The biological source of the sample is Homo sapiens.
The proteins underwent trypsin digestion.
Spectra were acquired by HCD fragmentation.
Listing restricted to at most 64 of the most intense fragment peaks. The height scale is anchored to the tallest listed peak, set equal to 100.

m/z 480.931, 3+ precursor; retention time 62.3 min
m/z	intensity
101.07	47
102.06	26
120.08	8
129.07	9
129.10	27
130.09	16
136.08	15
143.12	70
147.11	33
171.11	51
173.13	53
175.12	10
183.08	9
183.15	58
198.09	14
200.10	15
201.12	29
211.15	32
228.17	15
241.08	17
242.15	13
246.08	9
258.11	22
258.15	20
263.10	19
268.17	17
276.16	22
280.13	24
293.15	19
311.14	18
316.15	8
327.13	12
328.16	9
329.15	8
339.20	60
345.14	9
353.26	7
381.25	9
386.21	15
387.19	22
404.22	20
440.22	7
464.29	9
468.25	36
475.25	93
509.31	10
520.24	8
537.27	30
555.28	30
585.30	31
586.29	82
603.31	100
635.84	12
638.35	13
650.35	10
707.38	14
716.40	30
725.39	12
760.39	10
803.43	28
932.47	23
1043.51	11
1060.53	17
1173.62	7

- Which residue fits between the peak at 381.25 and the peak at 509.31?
  The observed gap, 128.06, agrees with the residue mass of glutamine (Q), 128.06.

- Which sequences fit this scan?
  VAPLQESIQAQEK
Match probability: 0.99

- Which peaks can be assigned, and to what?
  Q immonium (101.07); E immonium (102.06); y1-H2O (129.10); y1-NH3 (130.09); a2 (143.12); y1 (147.11); b2 (171.11); internal-SI-CO (173.13); internal-PL-CO (183.15); internal-QA (200.10); internal-SI (201.12); internal-PL (211.15); internal-LQ (242.15); internal-QE (258.11); y2-H2O (258.15); b3 (268.17); y2 (276.16); y5-H2O++ (293.15); internal-AQE-H2O (311.14); internal-QES-H2O (327.13); internal-QAQ (328.16); internal-AQE (329.15); internal-PLQ (339.20); internal-QES (345.14); a4 (353.26); b4 (381.25); y3-H2O (386.21); y3-NH3 (387.19); y3 (404.22); internal-PLQE (468.25); y4 (475.25); b5 (509.31); internal-PLQES (555.28); y5-H2O (585.30); y5-NH3 (586.29); y5 (603.31); y11++ (635.84); b6 (638.35); b7-H2O (707.38); y6 (716.40); b7 (725.39); y7 (803.43); y8 (932.47); y9-NH3 (1043.51); y9 (1060.53); y10 (1173.62)

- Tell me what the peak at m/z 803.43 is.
  For m/z 803.43, the assignment is y7: the last 7 residues (SIQAQEK), charge 1+.

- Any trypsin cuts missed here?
  Missed sites: 0.

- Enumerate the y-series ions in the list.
  y1, y2, y3, y4, y5, y6, y7, y8, y9, y10 and y11.